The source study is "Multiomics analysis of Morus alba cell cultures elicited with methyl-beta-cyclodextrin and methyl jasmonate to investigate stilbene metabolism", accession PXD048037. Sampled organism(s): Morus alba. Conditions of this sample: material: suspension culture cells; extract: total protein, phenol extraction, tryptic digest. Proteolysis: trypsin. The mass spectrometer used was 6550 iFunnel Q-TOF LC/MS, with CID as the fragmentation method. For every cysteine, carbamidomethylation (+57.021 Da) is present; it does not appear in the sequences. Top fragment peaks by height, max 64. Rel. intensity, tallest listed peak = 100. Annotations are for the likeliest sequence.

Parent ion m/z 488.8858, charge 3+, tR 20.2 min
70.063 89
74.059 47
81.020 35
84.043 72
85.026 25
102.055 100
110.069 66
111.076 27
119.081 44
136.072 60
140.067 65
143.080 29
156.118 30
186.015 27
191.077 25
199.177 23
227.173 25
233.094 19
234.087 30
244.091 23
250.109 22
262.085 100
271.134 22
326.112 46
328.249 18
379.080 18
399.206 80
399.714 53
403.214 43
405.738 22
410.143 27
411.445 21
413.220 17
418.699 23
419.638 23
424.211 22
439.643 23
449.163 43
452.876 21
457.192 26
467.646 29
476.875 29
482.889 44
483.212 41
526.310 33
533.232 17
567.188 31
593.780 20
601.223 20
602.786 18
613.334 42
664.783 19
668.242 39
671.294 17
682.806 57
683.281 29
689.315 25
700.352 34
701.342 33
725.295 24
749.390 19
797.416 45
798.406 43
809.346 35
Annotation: {"70.063": "imm. P", "74.059": "y1++", "84.043": "imm. E-H2O", "102.055": "imm. E", "110.069": "imm. H", "234.087": "a2", "262.085": "b2", "399.206": "y7++", "413.220": "y3", "482.889": "prec-H2O+++", "483.212": "prec-NH3+++", "567.188": "CYNE internal", "593.780": "y10-NH3++", "613.334": "y5", "668.242": "b5", "700.352": "y6", "797.416": "y7"}
Peptide call: TCYNEPSSLHEK, 98%
Modified residues: only the fixed ones | Elemental formula: C61H93N17O23S | Calculated monoisotopic mass: 1463.6351 Da | Mass error: +0.3 ppm | Share of listed intensity explained: 40% | Precursor neutral mass: 1463.636 Da | Order not fixed by the main ion series: T1-C2, Y3-E5, S8-L9, H10-E11